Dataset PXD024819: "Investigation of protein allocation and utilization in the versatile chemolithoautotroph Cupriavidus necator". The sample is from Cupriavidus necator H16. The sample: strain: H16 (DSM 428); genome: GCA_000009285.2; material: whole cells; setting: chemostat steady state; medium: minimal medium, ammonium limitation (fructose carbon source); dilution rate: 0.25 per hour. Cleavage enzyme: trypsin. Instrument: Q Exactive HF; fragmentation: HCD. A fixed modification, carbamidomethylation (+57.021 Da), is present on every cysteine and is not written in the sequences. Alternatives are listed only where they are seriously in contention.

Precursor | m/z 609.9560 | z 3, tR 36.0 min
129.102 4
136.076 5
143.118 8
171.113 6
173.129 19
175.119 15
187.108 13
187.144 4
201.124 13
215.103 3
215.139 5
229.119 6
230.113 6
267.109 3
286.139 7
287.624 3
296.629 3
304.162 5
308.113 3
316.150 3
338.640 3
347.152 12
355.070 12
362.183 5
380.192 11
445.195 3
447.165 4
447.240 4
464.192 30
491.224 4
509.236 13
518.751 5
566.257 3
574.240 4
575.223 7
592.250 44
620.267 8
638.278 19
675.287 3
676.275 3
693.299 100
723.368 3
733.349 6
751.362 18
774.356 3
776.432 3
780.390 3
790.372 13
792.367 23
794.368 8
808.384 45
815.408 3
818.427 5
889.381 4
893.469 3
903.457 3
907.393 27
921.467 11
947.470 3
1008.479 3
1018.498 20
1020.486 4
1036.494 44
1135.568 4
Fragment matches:
693.299  y5
808.384  b7
592.250  y4
1036.494  b9
464.192  y3
907.393  y7
792.367  y6
638.278  b5
173.129  int(VT-CO)
751.362  b6
175.119  y1
509.236  b4
790.372  b7-H2O
201.124  int(VT)
187.108  int(DV-CO)
347.152  y5 2+
921.467  b8
380.192  b3
620.267  b5-H2O
143.118  int(LG-CO)
286.139  int(GLD)
575.223  y4-NH3
229.119  int(LD)
171.113  int(LG)
230.113  int(TQ)
733.349  b6-H2O
215.139  a2
362.183  b3-H2O
518.751  b9 2+
304.162  y2
1020.486  y8
889.381  y7-H2O
574.240  y4-H2O
1135.568  b10
491.224  b4-H2O
447.165  y3-NH3
215.103  int(DV)
675.287  y5-H2O
287.624  y4-H2O 2+
445.195  y7-H2O 2+
723.368  a6
338.640  y5-NH3 2+
893.469  a8
676.275  y5-NH3
774.356  y6-H2O
267.109  int(HE)
780.390  a7
296.629  y4 2+
316.150  int(DVT)
903.457  b8-H2O
Sequence: ELHEELGLDVTQCER
Certainty: 0.99
Lower-ranked matches: -
Chemical formula: C75H122N22O29S; Error: -0.4 ppm; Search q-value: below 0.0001; Protein match: 8-oxo-dGTP diphosphatase (H16_A3261, Q0K6N6); Position in protein: 69-83